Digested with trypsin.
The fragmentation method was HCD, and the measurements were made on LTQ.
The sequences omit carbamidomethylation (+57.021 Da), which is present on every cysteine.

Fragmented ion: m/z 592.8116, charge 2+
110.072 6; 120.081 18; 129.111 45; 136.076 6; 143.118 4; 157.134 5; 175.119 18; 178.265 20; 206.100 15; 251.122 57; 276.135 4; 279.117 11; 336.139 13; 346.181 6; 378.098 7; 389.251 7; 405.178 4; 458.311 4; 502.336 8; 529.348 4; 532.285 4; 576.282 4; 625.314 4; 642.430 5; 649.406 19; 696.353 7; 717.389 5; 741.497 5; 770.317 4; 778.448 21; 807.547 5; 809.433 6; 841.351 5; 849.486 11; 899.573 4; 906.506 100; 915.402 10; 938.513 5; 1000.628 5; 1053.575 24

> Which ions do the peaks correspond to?
120.081 (imm(F)) | 175.119 (y1) | 251.122 (a2) | 276.135 (internal-FGA) | 279.117 (b2) | 336.139 (b3) | 389.251 (y3) | 405.178 (internal-FGAE) | 502.336 (y4) | 649.406 (y5) | 778.448 (y6) | 849.486 (y7) | 906.506 (y8) | 1053.575 (y9)

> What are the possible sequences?
1. MFGAEFITIR: high

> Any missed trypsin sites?
None present.

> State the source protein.
L-threonine dehydratase (ilvA, Q2K9D2), residues 100 to 109.

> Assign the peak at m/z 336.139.
The peak at m/z 336.139 is assigned to b3, which represents the first 3 residues (MFG), charge 1+.